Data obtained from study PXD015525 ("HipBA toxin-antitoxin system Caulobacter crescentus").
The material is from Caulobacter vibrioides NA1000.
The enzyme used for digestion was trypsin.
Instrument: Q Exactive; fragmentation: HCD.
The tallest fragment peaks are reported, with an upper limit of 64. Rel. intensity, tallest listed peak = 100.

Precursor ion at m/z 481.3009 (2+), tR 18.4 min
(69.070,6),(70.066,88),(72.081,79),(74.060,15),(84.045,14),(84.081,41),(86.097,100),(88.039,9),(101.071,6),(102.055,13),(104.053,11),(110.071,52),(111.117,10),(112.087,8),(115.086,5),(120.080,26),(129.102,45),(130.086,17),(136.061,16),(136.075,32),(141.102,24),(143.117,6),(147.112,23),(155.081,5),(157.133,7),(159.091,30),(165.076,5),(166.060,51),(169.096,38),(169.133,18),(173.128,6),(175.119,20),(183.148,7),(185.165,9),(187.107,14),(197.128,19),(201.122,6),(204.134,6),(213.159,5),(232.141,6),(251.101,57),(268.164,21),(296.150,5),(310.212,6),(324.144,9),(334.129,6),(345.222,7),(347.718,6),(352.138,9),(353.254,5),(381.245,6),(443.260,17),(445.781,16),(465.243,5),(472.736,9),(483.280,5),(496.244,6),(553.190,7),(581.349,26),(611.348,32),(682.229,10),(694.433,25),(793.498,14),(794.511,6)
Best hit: APVIVHLGR, firm, 99%
Modified residues: none
Formula: C44H76N14O10
Calculated monoisotopic mass: 960.5869 Da
Explained intensity: 49%
Backbone bonds with an ion: 7 of 8
Protein match: Carboxymethylenebutenolidase (CCNA_00511, A0A0H3C611)
Precursor neutral mass: 960.587 Da
Fragment ions:
* 70.07 = Imm-P
* 72.08 = Imm-V
* 86.10 = Imm-L/I
* 110.07 = Imm-H
* 112.09 = Imm-R-NH3
* 141.10 = a2
* 169.10 = b2
* 169.13 = int. PV-CO
* 175.12 = y1
* 185.17 = int. VI-CO
* 197.13 = int. PV
* 213.16 = int. VI
* 232.14 = y2
* 268.16 = b3
* 310.21 = int. PVI
* 345.22 = y3
* 347.72 = y6²⁺
* 353.25 = a4
* 381.25 = b4
* 445.78 = y8²⁺
* 581.35 = y5
* 694.43 = y6
* 793.50 = y7